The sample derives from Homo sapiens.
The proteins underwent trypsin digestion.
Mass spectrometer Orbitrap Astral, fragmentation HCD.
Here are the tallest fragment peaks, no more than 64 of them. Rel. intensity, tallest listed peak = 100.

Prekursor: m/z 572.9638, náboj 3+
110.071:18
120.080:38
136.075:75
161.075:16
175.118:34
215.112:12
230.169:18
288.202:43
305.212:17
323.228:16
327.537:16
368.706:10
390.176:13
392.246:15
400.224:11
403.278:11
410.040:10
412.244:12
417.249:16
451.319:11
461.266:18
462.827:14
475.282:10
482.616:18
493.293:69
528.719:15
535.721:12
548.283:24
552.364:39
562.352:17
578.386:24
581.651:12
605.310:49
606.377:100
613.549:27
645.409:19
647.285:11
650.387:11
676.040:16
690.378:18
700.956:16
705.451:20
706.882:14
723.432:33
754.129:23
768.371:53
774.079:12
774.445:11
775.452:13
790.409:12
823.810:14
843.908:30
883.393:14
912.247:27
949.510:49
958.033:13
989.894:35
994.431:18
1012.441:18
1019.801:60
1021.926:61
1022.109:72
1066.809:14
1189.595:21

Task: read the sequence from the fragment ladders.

A neutral mass of 1715.870 Da follows from the precursor at m/z 572.9638 with charge 3+.

Series: y; read from: C-terminus; start: water plus a proton (19.018):
y1 175.118: +156.100 = R
y2 288.202: +113.084 = L/I
y3 417.249: +129.047 = E
y4 548.283: +131.034 = M
y5 605.310: +57.027 = G
y6 768.371: +163.061 = Y
y7 883.393: +115.022 = D
y8 1012.441: +129.048 = E
MH+ exceeds the last y ion by 704.44, corresponding to a gap that this step does not resolve

b ions: N-terminus first, starting mass one proton (1.007):
b1 392.246: +391.239 = S with the terminal +304.21
b2 493.293: +101.047 = T
b3 606.377: +113.084 = L/I
b4 705.451: +99.074 = V
b6 949.510: +244.059 = tentatively D + E, order unknown

Peptide match (tmtpro)-STLVEDYGMELR; calc. mass 1715.872 Da. Telling L from I takes more than these masses.

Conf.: 99%
Matched peaks:
imm. Y: 136.08
y1: 175.12
y2: 288.20
intact tag: 305.21
b1: 392.25
y3-NH3: 400.22
y3: 417.25
b2-H2O: 475.28
b2: 493.29
y4: 548.28
a3: 578.39
y5: 605.31
b3: 606.38
b4: 705.45
y6: 768.37
y7: 883.39
b6: 949.51
y8-H2O: 994.43
y8: 1012.44